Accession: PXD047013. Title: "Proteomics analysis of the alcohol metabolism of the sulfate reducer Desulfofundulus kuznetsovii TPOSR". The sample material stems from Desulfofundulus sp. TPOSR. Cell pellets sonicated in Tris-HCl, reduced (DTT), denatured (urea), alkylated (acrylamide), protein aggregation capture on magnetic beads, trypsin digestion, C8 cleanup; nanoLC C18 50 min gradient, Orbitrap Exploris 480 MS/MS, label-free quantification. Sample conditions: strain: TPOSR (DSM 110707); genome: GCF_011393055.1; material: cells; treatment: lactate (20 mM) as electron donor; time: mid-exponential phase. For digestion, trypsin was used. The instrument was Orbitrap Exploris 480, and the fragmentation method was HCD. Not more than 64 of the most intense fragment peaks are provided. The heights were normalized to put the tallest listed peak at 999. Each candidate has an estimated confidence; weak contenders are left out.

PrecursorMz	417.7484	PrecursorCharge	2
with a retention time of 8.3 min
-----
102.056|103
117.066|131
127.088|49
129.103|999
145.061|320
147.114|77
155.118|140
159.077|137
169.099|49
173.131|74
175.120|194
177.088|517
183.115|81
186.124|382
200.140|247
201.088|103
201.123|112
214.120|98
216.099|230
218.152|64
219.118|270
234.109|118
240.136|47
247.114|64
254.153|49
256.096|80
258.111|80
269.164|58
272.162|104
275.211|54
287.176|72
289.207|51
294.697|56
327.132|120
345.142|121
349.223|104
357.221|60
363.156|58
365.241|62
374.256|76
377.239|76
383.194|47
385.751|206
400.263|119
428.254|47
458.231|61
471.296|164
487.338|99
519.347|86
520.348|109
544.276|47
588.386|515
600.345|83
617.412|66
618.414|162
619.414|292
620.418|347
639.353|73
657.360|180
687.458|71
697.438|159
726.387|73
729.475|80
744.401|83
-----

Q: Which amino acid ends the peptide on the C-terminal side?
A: R, arginine.

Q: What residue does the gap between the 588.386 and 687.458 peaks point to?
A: The spacing of 99.072 matches valine (V), whose residue mass is 99.068.

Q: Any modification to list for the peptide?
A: Yes. Mods: oxidation on M1.

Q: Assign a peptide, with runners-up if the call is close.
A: M(+15.99)VTLAKR
How sure: confident

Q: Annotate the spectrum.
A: 175.120 = y1, 374.256 = y3, 487.338 = y4, 588.386 = y5, 294.697 = y5²⁺, 687.458 = y6, 247.114 = b2, 357.221 = y3-NH3, 183.115 = b2-CH4SO, 219.118 = a2, 385.751 = precursor-CH4SO²⁺
Probably co-isolated: AKSLAEGSA, 2+, precursor 417.22. Ions: 177.088 = y2, 200.140 = b2, 234.109 = y3, 363.156 = y4, 471.296 = b5, 657.360 = b7